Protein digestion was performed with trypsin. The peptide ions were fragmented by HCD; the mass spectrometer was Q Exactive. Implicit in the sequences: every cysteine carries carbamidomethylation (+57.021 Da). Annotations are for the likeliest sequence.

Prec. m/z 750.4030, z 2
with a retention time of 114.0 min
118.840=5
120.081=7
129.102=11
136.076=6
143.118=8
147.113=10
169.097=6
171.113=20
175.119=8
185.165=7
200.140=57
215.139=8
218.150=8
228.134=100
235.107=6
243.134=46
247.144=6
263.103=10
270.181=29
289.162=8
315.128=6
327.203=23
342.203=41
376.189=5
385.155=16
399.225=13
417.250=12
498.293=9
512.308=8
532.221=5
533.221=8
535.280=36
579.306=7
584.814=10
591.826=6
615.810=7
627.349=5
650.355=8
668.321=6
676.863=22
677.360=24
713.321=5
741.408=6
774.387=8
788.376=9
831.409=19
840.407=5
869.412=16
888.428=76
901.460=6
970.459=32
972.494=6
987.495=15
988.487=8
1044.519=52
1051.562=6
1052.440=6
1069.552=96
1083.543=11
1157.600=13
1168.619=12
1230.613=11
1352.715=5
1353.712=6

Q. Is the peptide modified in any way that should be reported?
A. No modifications to list.

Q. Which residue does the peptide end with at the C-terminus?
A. Lysine, symbol K.

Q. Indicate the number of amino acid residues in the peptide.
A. 14 residues long.

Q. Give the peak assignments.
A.
imm. F	120.081
y1-H2O	129.102
a2	143.118
y1	147.113
b2	171.113
b3	270.181
b4	417.250
y11++	615.810
y6	713.321
y8	869.412
y9	970.459
y10	1083.543
y11	1230.613

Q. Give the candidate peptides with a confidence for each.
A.
#1 AVVFITGVDEHGQK: probable, 90%
Probable co-eluting peptide: IEVIGVGGGGSNAVNR (2+), giving y1 175.119, b2 243.134, y2 289.162, b3 342.203, b5 512.308, y8 774.387, y9 831.409, y10 888.428, y11 987.495, y12 1044.519, y13 1157.600